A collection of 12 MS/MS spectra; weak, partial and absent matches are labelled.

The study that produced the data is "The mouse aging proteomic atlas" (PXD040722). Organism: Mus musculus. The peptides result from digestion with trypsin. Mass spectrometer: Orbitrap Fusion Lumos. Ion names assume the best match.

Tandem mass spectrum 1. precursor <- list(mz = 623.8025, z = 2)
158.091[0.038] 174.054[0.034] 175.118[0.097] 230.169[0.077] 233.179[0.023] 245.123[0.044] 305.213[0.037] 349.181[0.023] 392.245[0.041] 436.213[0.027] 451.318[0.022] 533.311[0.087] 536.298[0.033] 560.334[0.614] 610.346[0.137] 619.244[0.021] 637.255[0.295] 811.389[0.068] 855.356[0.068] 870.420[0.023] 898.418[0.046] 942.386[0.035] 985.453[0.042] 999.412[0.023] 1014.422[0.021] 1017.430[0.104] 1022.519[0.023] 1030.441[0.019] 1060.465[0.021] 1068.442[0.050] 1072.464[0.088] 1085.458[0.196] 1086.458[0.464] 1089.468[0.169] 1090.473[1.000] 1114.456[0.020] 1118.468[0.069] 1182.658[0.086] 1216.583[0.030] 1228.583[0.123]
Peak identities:
  175.118 y1+ +R
  349.181 y3+ +SS
  436.213 y4+ +S
  855.356 y8+
  392.245 b1+ +(tmtpro)-S
  536.298 b3+ +GS
  811.389 b5+ +GW(diox)
  898.418 b6+ +S
  985.453 b7+ +S
  158.091 y1-NH3+
  245.123 y2-NH3+
  637.255 y5-NH3+
  870.420 a6+
  305.213 tag ion
Best match: (tmtpro)-SGSGW(diox)SSSR
Posterior probability: 90%
Could also be: nothing close
PTMs: a TMTpro tag on the N-terminus and dioxidation on W5; Cleavages seen: 6 of 8; From protein: Hornerin (HRNR, Q86YZ3)

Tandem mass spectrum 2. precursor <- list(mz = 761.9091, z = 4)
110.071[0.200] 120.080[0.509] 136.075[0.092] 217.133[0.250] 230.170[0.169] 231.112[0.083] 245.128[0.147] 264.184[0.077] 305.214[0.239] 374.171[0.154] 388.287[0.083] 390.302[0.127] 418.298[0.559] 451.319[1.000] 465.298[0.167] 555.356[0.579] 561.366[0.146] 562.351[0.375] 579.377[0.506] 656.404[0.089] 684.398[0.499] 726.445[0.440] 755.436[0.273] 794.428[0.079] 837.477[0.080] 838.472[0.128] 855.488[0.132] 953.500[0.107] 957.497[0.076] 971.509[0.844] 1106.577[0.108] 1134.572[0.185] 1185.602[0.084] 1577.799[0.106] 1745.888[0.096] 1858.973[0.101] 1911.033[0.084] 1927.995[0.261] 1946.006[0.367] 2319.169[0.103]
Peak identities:
  451.319 y1+ +K(tmtpro)
  579.377 y2+ +Q
  726.445 y3+ +F
  855.488 y4+ +E
  1911.033 y13+
  418.298 b1+ +(tmtpro)-L
  555.356 b2+ +H
  684.398 b3+ +E
  755.436 b4+ +A
  971.509 b6+ +TD
  1134.572 b7+ +Y
  1577.799 b10+ +PW(kyn)R
  1745.888 b12+ +PA
  1858.973 b13+ +L
  1946.006 b14+ +S
  2319.169 b17+ +PFE
  561.366 y2-H2O+
  562.351 y2-NH3+
  837.477 y4-H2O+
  838.472 b5-H2O+
  953.500 b6-H2O+
  1927.995 b14-H2O+
  390.302 a1+
  656.404 a3+
  1106.577 a7+
  217.133 internal PF-CO
  245.128 internal PF
  374.171 internal PFE
  110.071 Imm-H
  120.080 Imm-F
  136.075 Imm-Y
  305.214 tag ion
Best match: (tmtpro)-LHEATDYPW(kyn)RPALSPFEFQK(tmtpro)
Posterior probability: 85%
Could also be: nothing close
PTMs: a TMTpro tag on the N-terminus, oxidation to kynurenine on W9 and a TMTpro tag on K20; Cleavages seen: 14 of 19; From protein: Laminin subunit gamma-1 (Lamc1, P02468)

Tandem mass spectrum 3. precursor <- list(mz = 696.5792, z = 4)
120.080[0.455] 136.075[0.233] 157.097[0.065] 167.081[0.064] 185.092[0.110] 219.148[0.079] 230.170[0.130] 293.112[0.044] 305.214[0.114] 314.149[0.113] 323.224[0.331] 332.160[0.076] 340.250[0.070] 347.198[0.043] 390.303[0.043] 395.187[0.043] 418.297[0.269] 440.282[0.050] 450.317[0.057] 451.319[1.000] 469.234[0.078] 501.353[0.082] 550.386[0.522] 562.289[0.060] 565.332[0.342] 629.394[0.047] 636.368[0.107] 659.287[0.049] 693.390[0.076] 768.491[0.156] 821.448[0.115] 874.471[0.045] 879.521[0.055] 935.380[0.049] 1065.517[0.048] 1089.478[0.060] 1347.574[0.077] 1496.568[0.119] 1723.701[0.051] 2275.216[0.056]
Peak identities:
  451.319 y1+ +K[+304.2071]
  550.386 y2+ +V
  768.491 y4+ +AF
  418.297 b1+ +[+304.2071]-L
  565.332 b2+ +M[+15.9949]
  636.368 b3+ +A
  693.390 b4+ +G
  821.448 b5+ +Q
  1089.478 b7+ +ED[+23.9581]
  1347.574 b10+ +SNG
  1496.568 b11+ +C[+45.9877]
  1723.701 b13+ +IN
  879.521 y5-H2O+
  629.394 b4-CH4SO+
  390.303 a1+
  293.112 internal YE
  120.080 Imm-F
  136.075 Imm-Y
  305.214 tag ion
Best match: (tmtpro)-LM(ox)AGQEDSNGC(mmts)INYEAFVK(tmtpro) and an aluminium ion in place of three protons (+23.958 Da), position not fixed by the fragments
Posterior probability: 40%
Could also be: nothing close

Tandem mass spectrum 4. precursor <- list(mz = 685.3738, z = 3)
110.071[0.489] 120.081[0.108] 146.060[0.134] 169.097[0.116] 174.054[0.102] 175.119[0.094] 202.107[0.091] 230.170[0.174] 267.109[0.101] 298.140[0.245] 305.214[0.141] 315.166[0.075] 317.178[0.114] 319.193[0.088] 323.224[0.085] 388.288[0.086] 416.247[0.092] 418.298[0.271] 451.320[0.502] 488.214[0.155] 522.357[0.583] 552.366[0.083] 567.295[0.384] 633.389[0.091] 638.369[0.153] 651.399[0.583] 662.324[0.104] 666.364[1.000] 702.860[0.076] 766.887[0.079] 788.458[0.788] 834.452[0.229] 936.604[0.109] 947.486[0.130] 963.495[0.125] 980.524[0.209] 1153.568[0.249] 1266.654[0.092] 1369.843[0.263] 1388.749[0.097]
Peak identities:
  451.320 y1+ +K[+304.2071]
  522.357 y2+ +A
  651.399 y3+ +E
  788.458 y4+ +H
  1388.749 y9+
  418.298 b1+ +[+304.2071]-L
  567.295 b2+ +C[+45.9877]
  666.364 b3+ +V
  834.452 b5+ +PA
  963.495 b6+ +E
  1153.568 b7+ +W[+3.9949]
  1266.654 b8+ +I
  766.887 b10++ +HE
  633.389 y3-H2O+
  638.369 a3+
  169.097 internal PA
  267.109 internal HE
  298.140 internal PAE
  488.214 internal PAEW[+3.9949]
  110.071 Imm-H
  305.214 tag ion
Best match: [+304.2071]-LC[+45.9877]VPAEW[+3.9949]IHEAK[+304.2071]
Posterior probability: 40%
Could also be: nothing close

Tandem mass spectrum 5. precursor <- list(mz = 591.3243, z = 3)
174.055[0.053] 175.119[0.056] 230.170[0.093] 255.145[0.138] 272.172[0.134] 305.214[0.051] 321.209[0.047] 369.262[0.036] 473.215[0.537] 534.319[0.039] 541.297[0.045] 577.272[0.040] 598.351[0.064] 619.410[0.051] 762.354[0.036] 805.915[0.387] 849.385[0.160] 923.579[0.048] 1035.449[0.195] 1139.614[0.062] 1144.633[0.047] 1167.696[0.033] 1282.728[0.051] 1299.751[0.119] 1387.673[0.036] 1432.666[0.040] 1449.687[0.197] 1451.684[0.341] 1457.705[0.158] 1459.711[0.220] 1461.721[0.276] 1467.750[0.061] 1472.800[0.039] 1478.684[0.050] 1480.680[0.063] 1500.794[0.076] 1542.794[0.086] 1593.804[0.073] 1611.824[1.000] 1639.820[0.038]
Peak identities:
  175.119 y1+ +R
  272.172 y2+ +P
  577.272 y4+ +SW(diox)
  762.354 y6+ +GQ
  849.385 y7+ +S
  1035.449 y9+ +GE
  369.262 b1++ +(tmtpro)-K(tmtpro)
  923.579 b3+ +GE
  534.319 b5++ +SG
  598.351 b6++ +Q
  1282.728 b7+ +S
  1500.794 b8+ +W(diox)
  255.145 y2-NH3+
  473.215 y3-NH3+
  1472.800 a8+
  305.214 tag ion
Best match: (tmtpro)-K(tmtpro)GESGQSW(diox)PR
Posterior probability: 90%
Could also be: nothing close
PTMs: a TMTpro tag on the N-terminus, a TMTpro tag on K1 and dioxidation on W8; Cleavages seen: 8 of 9; From protein: Prostaglandin E synthase 3 (Ptges3, Q9R0Q7)

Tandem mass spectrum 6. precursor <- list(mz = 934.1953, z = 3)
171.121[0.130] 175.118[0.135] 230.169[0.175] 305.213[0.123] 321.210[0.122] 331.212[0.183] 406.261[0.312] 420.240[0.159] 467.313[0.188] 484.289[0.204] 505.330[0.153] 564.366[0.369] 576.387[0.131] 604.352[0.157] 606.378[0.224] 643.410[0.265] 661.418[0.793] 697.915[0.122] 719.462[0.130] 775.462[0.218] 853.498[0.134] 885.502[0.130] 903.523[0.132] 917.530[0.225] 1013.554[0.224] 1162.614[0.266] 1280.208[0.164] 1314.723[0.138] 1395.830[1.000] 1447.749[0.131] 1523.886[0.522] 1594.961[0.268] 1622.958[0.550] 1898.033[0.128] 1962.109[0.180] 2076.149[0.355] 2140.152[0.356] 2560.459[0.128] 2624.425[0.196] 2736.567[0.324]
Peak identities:
  564.366 y2+ +P(ox)K(tmtpro)
  661.418 y3+ +P
  331.212 y3++
  775.462 y4+ +N
  903.523 y5+ +Q
  406.261 b1+ +(tmtpro)-T
  505.330 b2+ +V
  606.378 b3+ +T
  719.462 b4+ +I
  576.387 b5++ +K(tmtpro)
  1395.830 b7+ +ED
  1523.886 b8+ +Q
  1622.958 b9+ +V
  885.502 b10++ +M(ox)
  1013.554 b12++ +QQ
  2140.152 b13+ +N
  643.410 y3-H2O+
  1962.109 b12-CH4SO+
  2076.149 b13-CH4SO+
  1594.961 a9+
  305.213 tag ion
Best match: (tmtpro)-TVTIK(tmtpro)EDQVM(ox)QQNPP(ox)K(tmtpro)
Posterior probability: 75%
Could also be: nothing close

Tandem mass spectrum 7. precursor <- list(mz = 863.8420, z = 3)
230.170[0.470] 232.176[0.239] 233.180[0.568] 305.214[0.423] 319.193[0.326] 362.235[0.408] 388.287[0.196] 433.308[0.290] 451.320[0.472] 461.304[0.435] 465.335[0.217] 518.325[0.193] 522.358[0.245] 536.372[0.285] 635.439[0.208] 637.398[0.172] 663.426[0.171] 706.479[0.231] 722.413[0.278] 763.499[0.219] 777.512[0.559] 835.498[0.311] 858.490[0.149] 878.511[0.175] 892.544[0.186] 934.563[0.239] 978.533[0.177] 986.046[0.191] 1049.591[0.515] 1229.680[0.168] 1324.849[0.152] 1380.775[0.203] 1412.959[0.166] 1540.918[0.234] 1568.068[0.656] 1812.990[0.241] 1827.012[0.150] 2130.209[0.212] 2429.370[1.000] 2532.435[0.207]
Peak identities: no assignments
Best match: unknown

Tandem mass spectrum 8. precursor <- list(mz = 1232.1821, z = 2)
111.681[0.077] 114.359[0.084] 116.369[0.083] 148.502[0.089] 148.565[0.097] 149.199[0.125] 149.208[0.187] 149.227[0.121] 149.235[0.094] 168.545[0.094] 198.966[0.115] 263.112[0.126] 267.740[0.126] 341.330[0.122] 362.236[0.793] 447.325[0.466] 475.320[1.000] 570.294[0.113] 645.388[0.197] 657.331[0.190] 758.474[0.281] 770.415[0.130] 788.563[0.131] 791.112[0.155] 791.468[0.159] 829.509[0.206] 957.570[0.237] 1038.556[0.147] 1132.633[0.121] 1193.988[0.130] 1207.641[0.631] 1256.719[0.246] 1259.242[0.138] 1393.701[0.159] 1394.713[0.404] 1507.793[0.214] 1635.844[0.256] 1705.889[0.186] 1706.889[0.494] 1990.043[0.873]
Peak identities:
  570.294 y6+
  657.331 y7+ +S
  770.415 y8+ +I
  1207.641 y13+
  1393.701 y15+ +GE
  1705.889 y19+
  362.236 b1+ +(tmtpro)-G
  475.320 b2+ +L
  645.388 b4+ +P(ox)G
  758.474 b5+ +I
  829.509 b6+ +A
  957.570 b8+ +GA
  1256.719 b11+ +LGE
  447.325 a2+
Best match: (tmtpro)-GLP(ox)GIAGALGEP(ox)GPLGISGPP(ox)GAR
Posterior probability: 35%
Could also be: nothing close

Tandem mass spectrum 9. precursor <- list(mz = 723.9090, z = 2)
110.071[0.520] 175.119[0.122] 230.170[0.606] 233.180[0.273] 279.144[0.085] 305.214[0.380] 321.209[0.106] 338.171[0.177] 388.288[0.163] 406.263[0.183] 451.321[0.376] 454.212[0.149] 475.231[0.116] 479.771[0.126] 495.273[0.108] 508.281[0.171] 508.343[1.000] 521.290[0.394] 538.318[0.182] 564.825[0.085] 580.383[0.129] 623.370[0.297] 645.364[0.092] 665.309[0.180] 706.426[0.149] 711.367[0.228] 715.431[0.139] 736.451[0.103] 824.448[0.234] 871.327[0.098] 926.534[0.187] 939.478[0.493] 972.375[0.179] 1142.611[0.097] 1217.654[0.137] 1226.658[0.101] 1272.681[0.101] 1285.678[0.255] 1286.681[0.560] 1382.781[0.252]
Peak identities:
  451.321 y1+ +K(tmtpro)
  508.343 y2+ +G
  623.370 y3+ +D
  736.451 y4+ +L
  926.534 y5+ +W(kyn)
  406.263 b1+ +(tmtpro)-T
  521.290 b2+ +D
  711.367 b3+ +W(kyn)
  824.448 b4+ +L
  939.478 b5+ +D
  305.214 tag ion
Best match: (tmtpro)-TDW(kyn)LDGK(tmtpro)
Posterior probability: 90%
Could also be: nothing close
PTMs: a TMTpro tag on the N-terminus, oxidation to kynurenine on W3 and a TMTpro tag on K7; Cleavages seen: 6 of 6

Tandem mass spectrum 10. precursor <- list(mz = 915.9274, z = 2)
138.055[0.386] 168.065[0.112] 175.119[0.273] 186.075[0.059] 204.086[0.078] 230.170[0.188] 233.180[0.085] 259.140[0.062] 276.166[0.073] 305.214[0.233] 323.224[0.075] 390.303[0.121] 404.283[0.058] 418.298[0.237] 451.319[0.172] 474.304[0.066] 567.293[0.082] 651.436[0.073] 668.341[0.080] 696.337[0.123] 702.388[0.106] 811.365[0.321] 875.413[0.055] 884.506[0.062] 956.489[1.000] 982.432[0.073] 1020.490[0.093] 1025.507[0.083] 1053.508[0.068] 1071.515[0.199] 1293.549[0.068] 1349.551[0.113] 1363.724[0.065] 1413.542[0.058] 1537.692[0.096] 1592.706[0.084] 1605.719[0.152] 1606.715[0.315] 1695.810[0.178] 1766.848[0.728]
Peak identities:
  175.119 y1+ +R
  276.166 y2+ +T
  474.304 y4+ +VV
  702.388 y6+ +NN
  1020.490 y9+ +GNM[+15.9949]
  1413.542 y12+ +C[+45.9877]EN[+0.9840]
  418.298 b1+ +[+304.2071]-L
  567.293 b2+ +C[+45.9877]
  696.337 b3+ +E
  811.365 b4+ +N[+0.9840]
  982.432 b6+ +GN
  259.140 y2-NH3+
  956.489 y9-CH4SO+
  1071.515 y10-CH4SO+
  1349.551 y12-CH4SO+
  1293.549 b9-CH4SO+
  390.303 a1+
  668.341 a3+
  305.214 tag ion
Best match: [+304.2071]-LC[+45.9877]EN[+0.9840]GNM[+15.9949]NNVVTR
Posterior probability: 90%
Could also be: nothing close
From protein: Ubiquitin carboxyl-terminal hydrolase 15 (Usp15, Q8R5H1)

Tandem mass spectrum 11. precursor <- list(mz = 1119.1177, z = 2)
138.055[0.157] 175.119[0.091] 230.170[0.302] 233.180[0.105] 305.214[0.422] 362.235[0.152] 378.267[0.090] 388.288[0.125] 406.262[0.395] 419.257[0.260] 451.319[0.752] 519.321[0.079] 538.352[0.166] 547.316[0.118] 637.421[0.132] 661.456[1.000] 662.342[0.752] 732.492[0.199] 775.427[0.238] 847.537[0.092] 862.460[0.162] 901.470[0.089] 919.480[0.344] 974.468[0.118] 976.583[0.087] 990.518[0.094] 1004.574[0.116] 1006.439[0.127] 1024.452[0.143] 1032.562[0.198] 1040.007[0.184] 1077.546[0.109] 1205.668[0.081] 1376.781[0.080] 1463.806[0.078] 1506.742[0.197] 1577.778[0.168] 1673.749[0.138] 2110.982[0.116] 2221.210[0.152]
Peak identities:
  451.319 y1+ +K(tmtpro)
  661.456 y3+ +PL
  732.492 y4+ +A
  1205.668 y8+
  419.257 b1+ +(tmtpro)-N
  547.316 b3+ +GA
  662.342 b4+ +D
  775.427 b5+ +L
  862.460 b6+ +S
  919.480 b7+ +G
  1032.562 b8+ +I
  901.470 b7-H2O+
  519.321 a3+
  1004.574 a8+
  305.214 tag ion
Best match: (tmtpro)-NGADLSGITEENAPLK(tmtpro)
Posterior probability: 99%
Could also be: nothing close
PTMs: a TMTpro tag on the N-terminus and a TMTpro tag on K16; Cleavages seen: 10 of 15

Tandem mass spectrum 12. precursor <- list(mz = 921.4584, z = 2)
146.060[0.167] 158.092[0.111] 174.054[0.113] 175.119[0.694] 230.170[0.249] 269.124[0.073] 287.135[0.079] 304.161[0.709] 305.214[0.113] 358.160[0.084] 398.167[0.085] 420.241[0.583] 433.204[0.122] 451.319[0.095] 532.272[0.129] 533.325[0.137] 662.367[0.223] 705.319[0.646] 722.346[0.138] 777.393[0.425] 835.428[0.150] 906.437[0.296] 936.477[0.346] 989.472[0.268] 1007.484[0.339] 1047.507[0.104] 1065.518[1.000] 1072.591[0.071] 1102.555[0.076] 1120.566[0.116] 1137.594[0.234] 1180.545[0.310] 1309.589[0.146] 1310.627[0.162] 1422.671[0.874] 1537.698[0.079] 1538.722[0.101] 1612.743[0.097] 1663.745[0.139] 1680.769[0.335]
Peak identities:
  175.119 y1+ +R
  304.161 y2+ +E
  433.204 y3+ +E
  532.272 y4+ +V
  722.346 y5+ +W(kyn)
  835.428 y6+ +L
  936.477 y7+ +T
  1065.518 y8+ +E
  1180.545 y9+ +D
  1309.589 y10+ +E
  1422.671 y11+ +L
  420.241 b1+ +(tmtpro)-D
  533.325 b2+ +L
  662.367 b3+ +E
  777.393 b4+ +D
  906.437 b5+ +E
  1007.484 b6+ +T
  1120.566 b7+ +L
  158.092 y1-NH3+
  287.135 y2-NH3+
  705.319 y5-NH3+
  1047.507 y8-H2O+
  989.472 b6-H2O+
  1102.555 b7-H2O+
  358.160 internal LED
  305.214 tag ion
Best match: (tmtpro)-DLEDETLW(kyn)VEER
Posterior probability: 90%
Could also be: nothing close
PTMs: a TMTpro tag on the N-terminus and oxidation to kynurenine on W8; Cleavages seen: 11 of 11; From protein: Spectrin beta chain, erythrocytic (Sptb, P15508)